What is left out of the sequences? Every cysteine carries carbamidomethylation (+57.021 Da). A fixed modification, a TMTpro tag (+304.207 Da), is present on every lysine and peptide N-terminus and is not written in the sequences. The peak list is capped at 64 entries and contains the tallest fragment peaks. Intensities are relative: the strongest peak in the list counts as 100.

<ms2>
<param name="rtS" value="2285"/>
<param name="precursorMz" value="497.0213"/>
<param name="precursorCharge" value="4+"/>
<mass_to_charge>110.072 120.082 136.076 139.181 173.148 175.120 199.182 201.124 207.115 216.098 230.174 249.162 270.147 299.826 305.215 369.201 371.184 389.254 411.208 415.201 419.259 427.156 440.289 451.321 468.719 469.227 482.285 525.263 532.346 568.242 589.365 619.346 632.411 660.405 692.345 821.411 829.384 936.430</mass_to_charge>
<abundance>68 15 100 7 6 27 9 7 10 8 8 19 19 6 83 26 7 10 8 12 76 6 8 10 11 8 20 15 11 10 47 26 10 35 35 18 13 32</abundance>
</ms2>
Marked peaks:
175.120 y1 +R
369.201 y3 +GH
482.285 y4 +L
619.346 y5 +H
821.411 y7 +SD
411.208 y7^2
936.430 y8 +D
468.719 y8^2
525.263 y9^2 +I
419.259 b1 +N
532.346 b2 +L
589.365 b3 +G
660.405 b4 +A
632.411 a4
110.072 Imm-H
136.076 Imm-Y
305.215 tag ion
Sequence: NLGAYIIDSDHLGHR
Probability correct: 99%
Mass error: +5.5 ppm; Share of listed intensity explained: 72%; From protein: Bifunctional coenzyme A synthase (Coasy, Q9DBL7); Neutral mass: 1984.056 Da; Order not shown by the fragments: Y5-I6, S9-D10, G13-H14

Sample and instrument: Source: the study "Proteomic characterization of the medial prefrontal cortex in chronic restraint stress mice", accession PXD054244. The origin of the sample is Mus musculus. Proteolysis: trypsin. Acquisition was done on Orbitrap Fusion Lumos.